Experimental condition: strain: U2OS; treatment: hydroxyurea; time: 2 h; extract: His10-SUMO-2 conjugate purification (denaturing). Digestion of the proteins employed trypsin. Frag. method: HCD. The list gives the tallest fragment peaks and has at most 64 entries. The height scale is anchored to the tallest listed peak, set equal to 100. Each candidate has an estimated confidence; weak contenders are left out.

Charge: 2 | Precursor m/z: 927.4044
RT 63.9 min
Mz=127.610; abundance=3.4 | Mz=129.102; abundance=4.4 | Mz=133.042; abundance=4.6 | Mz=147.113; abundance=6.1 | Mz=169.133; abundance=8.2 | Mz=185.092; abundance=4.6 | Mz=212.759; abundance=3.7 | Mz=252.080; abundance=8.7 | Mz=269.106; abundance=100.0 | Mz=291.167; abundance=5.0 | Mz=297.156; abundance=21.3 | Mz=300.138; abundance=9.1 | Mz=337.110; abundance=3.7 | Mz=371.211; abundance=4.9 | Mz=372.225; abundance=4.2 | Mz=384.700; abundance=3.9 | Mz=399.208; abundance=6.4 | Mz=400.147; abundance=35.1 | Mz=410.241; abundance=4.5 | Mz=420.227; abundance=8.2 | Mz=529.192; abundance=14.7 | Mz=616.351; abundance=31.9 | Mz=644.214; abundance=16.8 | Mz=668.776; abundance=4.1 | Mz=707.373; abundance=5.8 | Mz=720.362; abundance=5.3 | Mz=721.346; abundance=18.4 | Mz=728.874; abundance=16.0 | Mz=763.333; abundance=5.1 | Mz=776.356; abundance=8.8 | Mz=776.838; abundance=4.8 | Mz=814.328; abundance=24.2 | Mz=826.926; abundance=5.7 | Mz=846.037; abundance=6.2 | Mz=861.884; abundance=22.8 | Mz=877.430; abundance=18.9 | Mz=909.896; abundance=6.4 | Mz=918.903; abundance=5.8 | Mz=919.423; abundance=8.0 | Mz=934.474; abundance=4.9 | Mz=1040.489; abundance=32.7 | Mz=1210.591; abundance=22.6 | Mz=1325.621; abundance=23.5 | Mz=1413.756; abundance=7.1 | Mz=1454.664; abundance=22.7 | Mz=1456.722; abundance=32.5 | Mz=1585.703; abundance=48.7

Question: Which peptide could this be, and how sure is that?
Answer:
#1 MHMEDGIYTC(+57.02)PVC(+57.02)IK: 99%

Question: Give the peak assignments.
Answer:
147.113,y(1)
420.227,y(3)
616.351,y(5)
877.430,y(7)
1040.489,y(8)
1210.591,y(10)
1325.621,y(11)
1454.664,y(12)
1585.703,y(13)
861.884,y(14)^2
269.106,b(2)
400.147,b(3)
529.192,b(4)
644.214,b(5)
814.328,b(7)
129.102,y(1)-H2O
133.042,C(cam) immonium